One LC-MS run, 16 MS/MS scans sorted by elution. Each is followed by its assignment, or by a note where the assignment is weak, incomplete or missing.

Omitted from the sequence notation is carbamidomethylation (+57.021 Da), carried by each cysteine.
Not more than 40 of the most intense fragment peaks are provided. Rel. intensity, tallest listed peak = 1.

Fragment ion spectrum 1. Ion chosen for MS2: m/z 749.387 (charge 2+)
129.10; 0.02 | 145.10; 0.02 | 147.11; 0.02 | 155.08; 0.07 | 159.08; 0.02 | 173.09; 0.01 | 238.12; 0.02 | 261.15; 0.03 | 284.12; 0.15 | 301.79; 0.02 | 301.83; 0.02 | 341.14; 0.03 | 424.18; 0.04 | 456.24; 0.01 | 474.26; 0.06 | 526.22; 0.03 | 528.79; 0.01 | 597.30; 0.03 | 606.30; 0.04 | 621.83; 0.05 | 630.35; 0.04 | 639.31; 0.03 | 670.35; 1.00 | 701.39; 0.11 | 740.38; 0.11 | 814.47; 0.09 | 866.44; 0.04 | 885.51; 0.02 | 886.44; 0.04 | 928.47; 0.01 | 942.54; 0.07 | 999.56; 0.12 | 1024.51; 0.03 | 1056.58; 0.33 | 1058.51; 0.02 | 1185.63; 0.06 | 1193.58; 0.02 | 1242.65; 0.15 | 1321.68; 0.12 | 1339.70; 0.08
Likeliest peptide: GTPGEGGGAIARPTEK (very strong, 99%)
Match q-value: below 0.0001; Source protein: Ubiquitin carboxyl-terminal hydrolase (SMACR_06800, A0A8S8ZPZ3); Species: Sordaria macrospora; Order not fixed by the main ion series: G1-T2, G4-E5, P13-E15
Fragment assignments:
  670.35 y14^2+
  1056.58 y11
  1242.65 y13
  284.12 internal PGE
  1321.68 y14-18
  999.56 y10
  740.38 prec-18^2+
  701.39 y6
  814.47 y7
  1339.70 y14
  942.54 y9
  155.08 internal PG
  474.26 y4
  621.83 y13^2+
  424.18 b5-18
  630.35 y5
  1024.51 b12
  341.14 internal PGEG
  885.51 y8
  238.12 b3-18
  147.11 y1
  159.08 b2
  129.10 y1-18
  528.79 y11^2+
  456.24 y4-18

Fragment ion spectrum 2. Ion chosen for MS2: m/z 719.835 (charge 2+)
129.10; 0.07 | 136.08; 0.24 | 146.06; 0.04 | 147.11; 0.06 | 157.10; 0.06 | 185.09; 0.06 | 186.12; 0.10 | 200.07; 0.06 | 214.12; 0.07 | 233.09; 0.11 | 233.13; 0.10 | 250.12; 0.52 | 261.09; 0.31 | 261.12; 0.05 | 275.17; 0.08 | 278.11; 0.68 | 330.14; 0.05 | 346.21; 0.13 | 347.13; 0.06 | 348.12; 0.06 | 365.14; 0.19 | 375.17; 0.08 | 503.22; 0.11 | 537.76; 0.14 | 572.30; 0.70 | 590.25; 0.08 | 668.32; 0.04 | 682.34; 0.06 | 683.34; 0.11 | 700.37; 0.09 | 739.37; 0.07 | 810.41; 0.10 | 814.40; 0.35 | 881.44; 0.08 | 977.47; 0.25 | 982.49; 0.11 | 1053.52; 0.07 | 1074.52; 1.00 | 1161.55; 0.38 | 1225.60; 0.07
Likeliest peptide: NYSPYNQPEAGAK (very strong, 99%)
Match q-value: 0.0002; Source protein: Amine oxidase domain-containing protein (SMACR_02507, A0A8S8ZV60); Species: Sordaria macrospora; Order not fixed by the main ion series: N1-Y2, P8-E9, G11-A12
Fragment assignments:
  1074.52 y10
  572.30 y6
  278.11 b2
  250.12 a2
  1161.55 y11
  814.40 y8
  261.09 b2-17
  977.47 y9
  136.08 immonium Y
  365.14 b3
  537.76 y10^2+
  346.21 y4
  683.34 y7-17
  503.22 internal PYNQ
  233.13 internal PY-28
  700.37 y7
  375.17 internal PYN
  275.17 y3
  129.10 y1-18
  157.10 internal SP-28
  347.13 b3-18
  682.34 y7-18
  147.11 y1
  348.12 b3-17
  185.09 internal SP
  261.12 internal PY

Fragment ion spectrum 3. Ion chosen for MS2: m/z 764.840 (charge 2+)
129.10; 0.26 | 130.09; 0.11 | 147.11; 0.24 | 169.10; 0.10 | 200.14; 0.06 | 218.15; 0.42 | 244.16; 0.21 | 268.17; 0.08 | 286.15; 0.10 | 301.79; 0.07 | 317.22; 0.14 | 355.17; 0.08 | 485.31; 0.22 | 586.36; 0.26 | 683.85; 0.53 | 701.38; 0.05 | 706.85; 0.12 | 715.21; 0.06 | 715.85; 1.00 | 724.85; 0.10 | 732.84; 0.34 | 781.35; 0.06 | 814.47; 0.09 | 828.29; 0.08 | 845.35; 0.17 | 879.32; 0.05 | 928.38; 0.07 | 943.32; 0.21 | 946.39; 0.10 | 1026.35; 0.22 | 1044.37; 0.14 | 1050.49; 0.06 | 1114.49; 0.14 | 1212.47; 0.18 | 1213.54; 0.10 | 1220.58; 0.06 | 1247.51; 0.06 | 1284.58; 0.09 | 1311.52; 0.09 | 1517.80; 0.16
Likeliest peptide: RES(ph)M(ox)DIDTPAVAK (very strong, 99%)
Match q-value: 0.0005; Source protein: 26S proteasome regulatory subunit RPN2 (SMACR_08623, A0A8S8ZDR2); Species: Sordaria macrospora; Order not fixed by the main ion series: R1-E2, S3-D5, P9-A10
Fragment assignments:
  715.85 prec-98^2+
  218.15 y2
  732.84 prec-64^2+
  586.36 y6
  129.10 y1-18
  147.11 y1
  1026.35 b8-18
  485.31 y5
  943.32 b7
  1212.47 b10
  845.35 b7-98
  1044.37 b8
  1114.49 b10-98
  317.22 y3
  130.09 y1-17
  169.10 internal PA
  946.39 b8-98
  286.15 b2
  814.47 y8
  1311.52 b11
  1284.58 b12-98
  355.17 b3-98
  828.29 b6
  268.17 internal PAV
  200.14 y2-18
  715.21 b5
  701.38 y7
  879.32 b7-64

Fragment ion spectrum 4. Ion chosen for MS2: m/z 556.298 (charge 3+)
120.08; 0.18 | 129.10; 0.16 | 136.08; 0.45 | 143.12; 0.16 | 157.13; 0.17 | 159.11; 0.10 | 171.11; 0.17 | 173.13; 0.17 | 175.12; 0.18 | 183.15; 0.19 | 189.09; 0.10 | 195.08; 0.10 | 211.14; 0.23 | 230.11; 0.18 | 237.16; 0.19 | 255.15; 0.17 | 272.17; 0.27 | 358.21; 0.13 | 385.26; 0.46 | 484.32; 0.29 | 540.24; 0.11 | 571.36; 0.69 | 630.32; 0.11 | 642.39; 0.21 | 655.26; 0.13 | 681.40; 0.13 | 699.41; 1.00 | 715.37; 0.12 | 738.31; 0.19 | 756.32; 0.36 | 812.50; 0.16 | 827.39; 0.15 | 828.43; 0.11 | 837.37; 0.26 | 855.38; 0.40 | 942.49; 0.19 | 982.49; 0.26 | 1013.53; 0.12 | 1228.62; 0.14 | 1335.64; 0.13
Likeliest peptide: SEVSHDTVLGASVIPR (very strong, 99%)
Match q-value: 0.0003; Source protein: AMP-activated protein kinase glycogen-binding domain-containing protein (SMACR_07073, A0A8S8ZLW7); Species: Sordaria macrospora; Order not fixed by the main ion series: S1-H5
Fragment assignments:
  699.41 y7
  571.36 y5
  385.26 y3
  855.38 b8
  756.32 b7
  484.32 y4
  272.17 y2
  837.37 b8-18
  211.14 internal IP
  642.39 y6
  183.15 internal IP-28
  738.31 b7-18
  175.12 y1
  255.15 y2-17
  171.11 internal LG
  143.12 internal LG-28
  812.50 y8
  827.39 a8
  681.40 y7-18
  655.26 b6
  540.24 b5
  189.09 a2

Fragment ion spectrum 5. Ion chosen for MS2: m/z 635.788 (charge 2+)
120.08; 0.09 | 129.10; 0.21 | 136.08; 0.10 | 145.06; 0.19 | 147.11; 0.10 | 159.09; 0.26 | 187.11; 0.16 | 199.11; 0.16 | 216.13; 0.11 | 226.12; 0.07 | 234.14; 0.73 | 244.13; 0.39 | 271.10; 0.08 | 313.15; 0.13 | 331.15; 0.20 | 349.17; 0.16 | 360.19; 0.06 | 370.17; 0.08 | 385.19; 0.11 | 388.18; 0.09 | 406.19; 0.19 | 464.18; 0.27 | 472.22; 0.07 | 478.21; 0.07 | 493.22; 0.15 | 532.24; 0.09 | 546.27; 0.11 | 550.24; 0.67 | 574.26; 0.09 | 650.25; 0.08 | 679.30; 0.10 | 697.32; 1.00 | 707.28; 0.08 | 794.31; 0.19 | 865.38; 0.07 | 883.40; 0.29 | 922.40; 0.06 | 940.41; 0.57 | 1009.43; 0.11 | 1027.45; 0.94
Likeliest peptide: SGVSGWFGSGN(deam)SK (very strong, 99%)
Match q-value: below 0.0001; Source protein: Calcofluor white hypersensitive protein (SMACR_06521, A0A8S8ZDN3); Species: Sordaria macrospora; Order not fixed by the main ion series: S1-G2
Fragment assignments:
  697.32 y7
  1027.45 y10
  234.14 y2
  550.24 y6
  940.41 y9
  244.13 b3
  883.40 y8
  159.09 immonium W
  129.10 y1-18
  406.19 y4
  145.06 b2
  349.17 y3
  187.11 internal VS
  493.22 y5
  313.15 b4-18
  1009.43 y10-18
  546.27 a6
  216.13 a3
  147.11 y1
  679.30 y7-18
  574.26 b6
  532.24 y6-18
  388.18 b5
  120.08 immonium F
  370.17 b5-18
  226.12 b3-18
  865.38 b9
  478.21 internal SGWF
  922.40 b10
  360.19 a5

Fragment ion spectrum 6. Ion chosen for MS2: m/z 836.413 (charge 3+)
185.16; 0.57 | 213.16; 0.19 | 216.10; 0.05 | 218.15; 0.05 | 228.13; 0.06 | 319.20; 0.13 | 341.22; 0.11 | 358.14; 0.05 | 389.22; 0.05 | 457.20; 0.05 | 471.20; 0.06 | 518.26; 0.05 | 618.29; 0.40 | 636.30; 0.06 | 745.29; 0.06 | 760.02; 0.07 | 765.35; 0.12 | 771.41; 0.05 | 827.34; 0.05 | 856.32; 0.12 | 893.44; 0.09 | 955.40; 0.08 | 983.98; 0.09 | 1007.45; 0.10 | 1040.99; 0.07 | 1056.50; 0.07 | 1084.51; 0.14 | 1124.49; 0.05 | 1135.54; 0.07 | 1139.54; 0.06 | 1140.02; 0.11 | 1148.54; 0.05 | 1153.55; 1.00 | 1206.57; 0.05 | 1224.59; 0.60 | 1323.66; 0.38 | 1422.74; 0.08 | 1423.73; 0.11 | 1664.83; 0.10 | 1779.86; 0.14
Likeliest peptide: LVQSNWDNQVVAPYKEW(ox)DTAK (moderate, 75%)
Fragment assignments:
  1153.55 y9
  1224.59 y10
  185.16 a2
  618.29 y5-18
  1323.66 y11
  213.16 b2
  1779.86 y15
  319.20 y3
  765.35 y6
  341.22 b3
  1664.83 y14
  893.44 y7
  1422.74 y12
  1135.54 y9-18
  1056.50 y8
  636.30 y5
  1139.54 y19-17^2+
  228.13 internal VQ
  216.10 internal QS
  1206.57 y10-18
  518.26 internal PYKE
  358.14 internal DNQ
  218.15 y2
  457.20 internal DNQV
  389.22 internal PYK

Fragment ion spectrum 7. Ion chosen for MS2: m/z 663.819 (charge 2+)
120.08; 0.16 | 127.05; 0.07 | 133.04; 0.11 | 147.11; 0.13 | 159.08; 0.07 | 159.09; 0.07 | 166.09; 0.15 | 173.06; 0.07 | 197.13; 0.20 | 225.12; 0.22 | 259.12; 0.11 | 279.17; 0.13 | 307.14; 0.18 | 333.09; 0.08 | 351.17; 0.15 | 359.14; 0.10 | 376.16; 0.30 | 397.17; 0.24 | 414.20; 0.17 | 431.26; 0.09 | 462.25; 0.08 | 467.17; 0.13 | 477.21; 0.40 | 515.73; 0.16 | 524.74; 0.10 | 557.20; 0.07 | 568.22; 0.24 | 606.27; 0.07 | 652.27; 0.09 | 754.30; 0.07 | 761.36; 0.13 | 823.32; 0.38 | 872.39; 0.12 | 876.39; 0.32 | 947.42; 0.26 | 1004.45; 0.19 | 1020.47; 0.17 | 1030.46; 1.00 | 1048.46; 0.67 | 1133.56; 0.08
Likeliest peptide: SAFRPSDDATIF (very strong, 99%)
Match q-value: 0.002; Source protein: Glycoside hydrolase family 125 protein (SMACR_04773, A0A8S9A6F4); Species: Sordaria macrospora; Order not fixed by the main ion series: S1-A2, F3-R4, P5-D7
Fragment assignments:
  1030.46 b10-18
  1048.46 b10
  876.39 b8
  947.42 b9
  1020.47 a10
  120.08 immonium F
  515.73 b10-18^2+
  166.09 y1
  761.36 b7
  279.17 y2
  524.74 b10^2+
  462.25 b4
  159.08 b2

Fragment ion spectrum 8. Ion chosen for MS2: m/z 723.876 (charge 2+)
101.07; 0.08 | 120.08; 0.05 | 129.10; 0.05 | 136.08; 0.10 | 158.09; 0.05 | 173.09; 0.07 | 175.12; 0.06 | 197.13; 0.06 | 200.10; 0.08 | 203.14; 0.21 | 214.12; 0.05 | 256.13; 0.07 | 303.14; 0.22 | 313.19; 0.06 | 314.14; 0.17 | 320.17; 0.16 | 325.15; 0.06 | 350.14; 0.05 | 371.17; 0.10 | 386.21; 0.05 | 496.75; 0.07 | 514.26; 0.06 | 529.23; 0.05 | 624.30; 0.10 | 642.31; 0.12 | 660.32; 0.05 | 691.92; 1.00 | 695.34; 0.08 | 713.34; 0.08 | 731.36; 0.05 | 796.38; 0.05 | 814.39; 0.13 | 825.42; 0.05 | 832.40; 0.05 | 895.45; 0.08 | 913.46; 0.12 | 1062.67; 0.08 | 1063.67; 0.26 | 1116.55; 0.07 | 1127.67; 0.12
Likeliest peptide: ATTEGSLATVNAQIA (strong, 90%)
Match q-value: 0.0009; Source protein: Valine--tRNA ligase, mitochondrial (SMACR_05409, A0A8S8ZMW2); Species: Sordaria macrospora; Order not fixed by the main ion series: A1-T2, T3-L7, V10-A12, I14-A15
Fragment assignments:
  203.14 y2
  314.14 internal NAQ
  814.39 b9-18
  642.31 b7-18
  913.46 b10-18
  713.34 b8-18
  256.13 b3-18
  1116.55 b12
  173.09 b2
  313.19 y3-18
  660.32 b7
  832.40 b9
  529.23 b6-18
  386.21 internal ATVN
  731.36 b8

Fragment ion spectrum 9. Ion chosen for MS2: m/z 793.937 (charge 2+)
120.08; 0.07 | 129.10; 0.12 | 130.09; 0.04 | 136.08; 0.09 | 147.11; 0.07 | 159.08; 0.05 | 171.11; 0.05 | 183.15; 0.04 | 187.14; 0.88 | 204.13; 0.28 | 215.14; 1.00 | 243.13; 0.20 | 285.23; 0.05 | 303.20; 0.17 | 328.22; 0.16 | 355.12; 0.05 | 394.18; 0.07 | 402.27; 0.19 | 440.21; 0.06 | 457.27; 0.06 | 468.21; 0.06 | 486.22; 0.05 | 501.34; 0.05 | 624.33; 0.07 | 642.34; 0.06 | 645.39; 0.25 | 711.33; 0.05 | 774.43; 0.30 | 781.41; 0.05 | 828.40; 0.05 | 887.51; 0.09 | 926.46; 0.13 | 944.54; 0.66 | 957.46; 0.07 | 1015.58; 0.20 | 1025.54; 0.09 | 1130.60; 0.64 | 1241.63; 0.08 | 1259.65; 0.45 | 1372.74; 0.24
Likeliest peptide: TIIEN(deam)AGLEGSVVVGK (very strong, 99%)
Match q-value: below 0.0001; Source protein: Heat shock protein 60 (SMACR_02337, A0A8S8ZTK5); Species: Sordaria macrospora; Order not fixed by the main ion series: T1-I2, G10-S11
Fragment assignments:
  215.14 b2
  187.14 a2
  944.54 y10
  1130.60 y12
  1259.65 y13
  774.43 y8
  204.13 y2
  645.39 y7
  1372.74 y14
  243.13 internal IE
  1015.58 y11
  402.27 y4
  303.20 y3
  328.22 b3
  129.10 y1-18
  887.51 y9
  1241.63 y13-18
  147.11 y1
  457.27 b4
  501.34 y5
  171.11 internal GL
  130.09 y1-17

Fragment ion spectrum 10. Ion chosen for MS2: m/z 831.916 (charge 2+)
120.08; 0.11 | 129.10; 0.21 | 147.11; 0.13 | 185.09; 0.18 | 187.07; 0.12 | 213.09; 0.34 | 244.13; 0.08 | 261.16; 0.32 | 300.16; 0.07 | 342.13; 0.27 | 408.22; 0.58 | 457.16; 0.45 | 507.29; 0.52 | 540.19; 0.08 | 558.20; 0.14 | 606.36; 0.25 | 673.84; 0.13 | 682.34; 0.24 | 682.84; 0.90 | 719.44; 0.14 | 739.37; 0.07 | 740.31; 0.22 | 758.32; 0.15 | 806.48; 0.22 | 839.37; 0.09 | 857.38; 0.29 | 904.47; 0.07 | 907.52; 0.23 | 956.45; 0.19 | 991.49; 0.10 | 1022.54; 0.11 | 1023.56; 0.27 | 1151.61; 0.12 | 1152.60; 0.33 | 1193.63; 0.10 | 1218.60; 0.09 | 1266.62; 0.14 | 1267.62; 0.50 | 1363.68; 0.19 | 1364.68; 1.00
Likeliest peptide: ADIPDEDTSLVVFNK (very strong, 99%)
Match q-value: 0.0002; Source protein: Heat shock protein Hsp88 (SMACR_01721, A0A8S8ZYJ1); Species: Sordaria macrospora; Order not fixed by the main ion series: A1-D2
Fragment assignments:
  408.22 y3
  507.29 y4
  457.16 internal PDED
  261.16 y2
  342.13 internal PDE
  606.36 y5
  682.34 y12^2+
  907.52 y8
  806.48 y7
  129.10 y1-18
  1363.68 y12
  719.44 y6
  558.20 internal PDEDT
  1266.62 y11
  147.11 y1
  187.07 b2
  1151.61 y10
  1022.54 y9
  120.08 immonium F
  244.13 y2-17
  300.16 b3

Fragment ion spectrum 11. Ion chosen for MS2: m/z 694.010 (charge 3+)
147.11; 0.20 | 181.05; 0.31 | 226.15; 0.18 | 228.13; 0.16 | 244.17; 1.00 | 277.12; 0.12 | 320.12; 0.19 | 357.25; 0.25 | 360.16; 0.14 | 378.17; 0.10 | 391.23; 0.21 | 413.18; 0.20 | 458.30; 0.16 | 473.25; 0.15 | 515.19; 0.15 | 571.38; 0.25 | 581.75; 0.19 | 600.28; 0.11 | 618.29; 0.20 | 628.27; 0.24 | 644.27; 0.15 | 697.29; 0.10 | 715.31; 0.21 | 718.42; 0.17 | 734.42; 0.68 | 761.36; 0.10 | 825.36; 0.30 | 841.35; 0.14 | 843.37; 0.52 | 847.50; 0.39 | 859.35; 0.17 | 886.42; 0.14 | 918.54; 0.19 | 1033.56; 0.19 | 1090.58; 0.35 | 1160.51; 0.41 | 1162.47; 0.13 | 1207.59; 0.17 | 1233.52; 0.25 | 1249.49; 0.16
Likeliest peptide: M(ox)ETHISQFGDAIM(diox)LTLPK (strong, 90%)
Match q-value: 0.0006; Source protein: Importin N-terminal domain-containing protein (SMACR_04965, A0A8S8ZZS3); Species: Sordaria macrospora; Order not fixed by the main ion series: M1-H4
Fragment assignments:
  244.17 y2
  734.42 y6
  843.37 b7
  847.50 y7
  1090.58 y10
  825.36 b7-18
  1233.52 b11
  571.38 y5
  357.25 y3
  628.27 b5
  715.31 b6
  413.18 b7-18^2+
  147.11 y1
  320.12 internal FGD
  1033.56 y9
  918.54 y8
  581.75 b10^2+
  226.15 y2-18
  458.30 y4
  515.19 b4
  360.16 internal M(diox)LT-18
  1162.47 b10
  277.12 internal IM(diox)
  600.28 a5
  378.17 internal M(diox)LT
  697.29 b6-18

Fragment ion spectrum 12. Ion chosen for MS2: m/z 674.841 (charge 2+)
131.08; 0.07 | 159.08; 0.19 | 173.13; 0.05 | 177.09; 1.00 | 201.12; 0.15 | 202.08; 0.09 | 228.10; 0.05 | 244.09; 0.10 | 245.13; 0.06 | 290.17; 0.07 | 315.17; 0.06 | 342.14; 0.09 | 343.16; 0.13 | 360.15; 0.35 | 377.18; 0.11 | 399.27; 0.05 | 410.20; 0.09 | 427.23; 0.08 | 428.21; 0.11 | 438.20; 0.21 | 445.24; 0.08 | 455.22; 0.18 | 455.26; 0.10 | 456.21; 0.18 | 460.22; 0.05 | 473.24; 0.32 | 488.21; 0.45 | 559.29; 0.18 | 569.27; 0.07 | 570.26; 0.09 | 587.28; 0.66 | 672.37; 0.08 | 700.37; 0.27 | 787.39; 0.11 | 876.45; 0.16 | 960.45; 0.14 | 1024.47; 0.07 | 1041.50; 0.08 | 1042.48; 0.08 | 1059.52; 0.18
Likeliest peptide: GTSNLPFDQVISA (very strong, 99%)
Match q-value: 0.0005; Source protein: Glutamate pyruvate transaminase (SMACR_06144, A0A8S8ZJI5); Species: Sordaria macrospora; Order not fixed by the main ion series: G1-T2, S3-N4, P6-Q9, S12-A13
Fragment assignments:
  177.09 y2
  587.28 internal PFDQV
  488.21 internal PFDQ
  360.15 b4
  473.24 b5
  700.37 internal PFDQVI
  159.08 b2
  455.22 b5-18
  456.21 b5-17
  1059.52 b10
  876.45 y8
  201.12 internal IS
  960.45 b9
  343.16 internal DQV
  244.09 internal DQ
  202.08 internal SN
  342.14 b4-18
  1042.48 b10-17
  1041.50 b10-18
  445.24 a5
  131.08 a2
  290.17 y3
  315.17 internal SNL
  245.13 internal PF
  173.13 internal IS-28
  228.10 b3-18

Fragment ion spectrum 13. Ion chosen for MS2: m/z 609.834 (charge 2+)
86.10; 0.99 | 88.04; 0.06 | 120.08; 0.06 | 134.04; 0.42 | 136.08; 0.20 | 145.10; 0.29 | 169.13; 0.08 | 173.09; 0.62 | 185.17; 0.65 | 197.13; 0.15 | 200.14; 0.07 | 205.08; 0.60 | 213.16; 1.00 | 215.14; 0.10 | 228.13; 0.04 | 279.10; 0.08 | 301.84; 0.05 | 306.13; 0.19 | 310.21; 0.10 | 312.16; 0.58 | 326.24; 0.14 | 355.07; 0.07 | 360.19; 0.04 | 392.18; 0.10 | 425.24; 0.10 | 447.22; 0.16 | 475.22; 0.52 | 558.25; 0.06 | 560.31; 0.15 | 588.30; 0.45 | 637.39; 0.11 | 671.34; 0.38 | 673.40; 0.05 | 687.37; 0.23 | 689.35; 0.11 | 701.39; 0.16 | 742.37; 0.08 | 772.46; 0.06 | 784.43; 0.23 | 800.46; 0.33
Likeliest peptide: IVLPVDYITAD (very strong, 99%)
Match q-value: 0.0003; Source protein: Phosphoglycerate kinase (SMACR_03048, A0A8S8ZW14); Species: Sordaria macrospora; Order not fixed by the main ion series: I1-V2, P4-D6
Fragment assignments:
  213.16 b2
  86.10 immonium L/I
  185.17 a2
  173.09 internal TA
  205.08 y2
  312.16 internal PVD
  475.22 internal PVDY
  588.30 internal PVDYI
  134.04 y1
  800.46 b7
  145.10 internal TA-28
  136.08 immonium Y
  306.13 y3
  197.13 internal PV
  326.24 b3
  689.35 internal PVDYIT
  637.39 b6
  215.14 internal IT
  310.21 internal VLP
  392.18 internal DYI
  425.24 internal LPVD
  169.13 internal PV-28
  279.10 internal DY
  772.46 a7
  88.04 immonium D

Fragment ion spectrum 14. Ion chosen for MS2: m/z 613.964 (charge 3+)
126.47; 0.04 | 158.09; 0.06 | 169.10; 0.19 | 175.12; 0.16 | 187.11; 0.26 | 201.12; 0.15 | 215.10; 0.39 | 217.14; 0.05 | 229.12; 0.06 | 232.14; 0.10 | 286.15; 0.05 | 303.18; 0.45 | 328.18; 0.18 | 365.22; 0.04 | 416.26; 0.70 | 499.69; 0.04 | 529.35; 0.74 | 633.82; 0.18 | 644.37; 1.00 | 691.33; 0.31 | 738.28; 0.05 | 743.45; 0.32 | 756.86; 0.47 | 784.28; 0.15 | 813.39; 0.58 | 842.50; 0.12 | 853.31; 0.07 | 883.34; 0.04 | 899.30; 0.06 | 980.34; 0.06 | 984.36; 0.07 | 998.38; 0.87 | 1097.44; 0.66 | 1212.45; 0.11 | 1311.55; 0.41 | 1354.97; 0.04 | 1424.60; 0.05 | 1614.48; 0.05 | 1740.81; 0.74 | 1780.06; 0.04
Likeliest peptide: VDLMDEGTDVVDILAGR + a sodium ion in place of a proton (+21.982 Da) (site open) (strong, 90%)
Source protein: Vacuolar protein sorting-associated protein 1 (SMACR_04485, A0A8S8ZX08); Species: Sordaria macrospora
Fragment assignments:
  644.37 y6
  998.38 b9
  1740.81 y16
  529.35 y5
  416.26 y4
  1097.44 b10
  813.39 y15^2+
  756.86 y14^2+
  303.18 y3
  1311.55 b12
  215.10 b2
  743.45 y7
  691.33 y13^2+
  187.11 a2
  328.18 b3
  633.82 y12^2+
  175.12 y1
  201.12 internal DL-28
  842.50 y8
  232.14 y2
  229.12 internal DL
  158.09 y1-17
  286.15 y3-17
  1424.60 b13

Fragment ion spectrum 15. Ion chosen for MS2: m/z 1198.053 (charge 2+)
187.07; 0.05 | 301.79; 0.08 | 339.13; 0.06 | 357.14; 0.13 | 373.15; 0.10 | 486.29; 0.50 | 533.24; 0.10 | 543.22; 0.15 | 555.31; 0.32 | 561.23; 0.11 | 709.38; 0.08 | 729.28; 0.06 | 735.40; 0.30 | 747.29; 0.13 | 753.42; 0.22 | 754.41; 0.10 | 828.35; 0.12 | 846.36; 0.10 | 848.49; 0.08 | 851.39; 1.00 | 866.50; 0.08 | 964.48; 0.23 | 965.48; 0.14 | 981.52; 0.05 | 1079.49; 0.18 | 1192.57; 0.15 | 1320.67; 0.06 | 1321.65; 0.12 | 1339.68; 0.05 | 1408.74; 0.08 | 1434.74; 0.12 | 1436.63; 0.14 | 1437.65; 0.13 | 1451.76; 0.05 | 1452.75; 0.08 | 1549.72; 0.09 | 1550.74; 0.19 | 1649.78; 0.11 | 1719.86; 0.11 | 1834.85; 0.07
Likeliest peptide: ADSTWGEVLDELDLPTS(ph)PLEK (very strong, 98%)
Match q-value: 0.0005; Source protein: WW domain-containing protein (SMACR_12886, A0A8S8ZYV8); Species: Sordaria macrospora; Order not fixed by the main ion series: A1-D2, S3-W5, G6-E7, L9-D10, P15-S17, P18-K21
Fragment assignments:
  851.39 y7
  486.29 y4
  555.31 y5-98
  964.48 y8
  753.42 y7-98
  1079.49 y9
  543.22 b5-18
  1192.57 y10
  747.29 b7
  357.14 b4-18
  1321.65 y11
  828.35 b8-18
  561.23 b5
  373.15 internal WGE
  846.36 b8
  533.24 a5
  1549.72 y13
  866.50 y8-98
  1834.85 y16
  729.28 b7-18
  981.52 y9-98
  1451.76 y13-98
  187.07 b2

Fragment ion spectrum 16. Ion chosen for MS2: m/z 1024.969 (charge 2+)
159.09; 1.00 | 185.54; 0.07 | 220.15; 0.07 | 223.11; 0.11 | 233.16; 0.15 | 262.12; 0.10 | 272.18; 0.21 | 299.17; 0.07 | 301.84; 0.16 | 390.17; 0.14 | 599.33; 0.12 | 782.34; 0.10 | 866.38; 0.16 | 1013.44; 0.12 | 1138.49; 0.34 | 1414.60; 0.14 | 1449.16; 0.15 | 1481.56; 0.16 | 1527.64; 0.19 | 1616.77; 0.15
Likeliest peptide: FNQPTN(deam)YFSAENLWIFG (moderate, 65%)
Fragment assignments:
  866.38 b7
  1414.60 b12
  390.17 b3
  1013.44 b8
  223.11 y2
  262.12 b2

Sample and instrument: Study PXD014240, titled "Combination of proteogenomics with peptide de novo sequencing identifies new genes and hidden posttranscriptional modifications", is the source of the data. Sample: Sordaria macrospora. Sample details: strain: R19027 (wild type); genotype: wild type; genome: PRJNA391581; material: mycelium; time: 7 days; medium: BMM liquid medium; method: trypsin digestion, pH 8. Digestion: trypsin.